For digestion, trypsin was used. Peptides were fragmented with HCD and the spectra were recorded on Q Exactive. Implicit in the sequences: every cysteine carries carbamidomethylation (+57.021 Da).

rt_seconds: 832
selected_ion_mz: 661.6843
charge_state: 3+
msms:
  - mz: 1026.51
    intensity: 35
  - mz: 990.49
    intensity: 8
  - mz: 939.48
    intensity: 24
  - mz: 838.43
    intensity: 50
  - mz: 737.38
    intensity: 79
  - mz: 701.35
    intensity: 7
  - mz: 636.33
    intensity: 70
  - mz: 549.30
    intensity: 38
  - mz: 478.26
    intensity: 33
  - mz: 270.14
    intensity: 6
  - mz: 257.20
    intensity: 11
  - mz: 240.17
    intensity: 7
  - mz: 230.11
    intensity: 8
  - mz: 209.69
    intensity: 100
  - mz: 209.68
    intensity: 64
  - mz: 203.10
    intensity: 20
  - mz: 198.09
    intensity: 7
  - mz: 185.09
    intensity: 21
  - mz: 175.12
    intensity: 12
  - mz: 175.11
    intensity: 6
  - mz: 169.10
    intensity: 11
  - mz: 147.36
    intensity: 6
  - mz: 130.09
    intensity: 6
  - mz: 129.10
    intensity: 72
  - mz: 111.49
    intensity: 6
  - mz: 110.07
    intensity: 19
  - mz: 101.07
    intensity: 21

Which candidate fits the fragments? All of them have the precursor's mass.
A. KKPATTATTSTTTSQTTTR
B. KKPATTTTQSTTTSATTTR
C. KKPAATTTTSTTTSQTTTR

Select B (KKPATTTTQSTTTSATTTR).

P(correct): 0.99
Peak identities: 175.12 y1 | 478.26 y4 | 549.30 y5 | 636.33 y6 | 737.38 y7 | 838.43 y8 | 939.48 y9 | 1026.51 y10 | 257.20 b2 | 129.10 b2 2+ | 240.17 b2-NH3 | 169.10 internal-PA | 175.11 internal-TT-CO | 185.09 internal-TT-H2O | 203.10 internal-TT | 230.11 internal-TQ | 270.14 internal-PAT | 101.07 Q immonium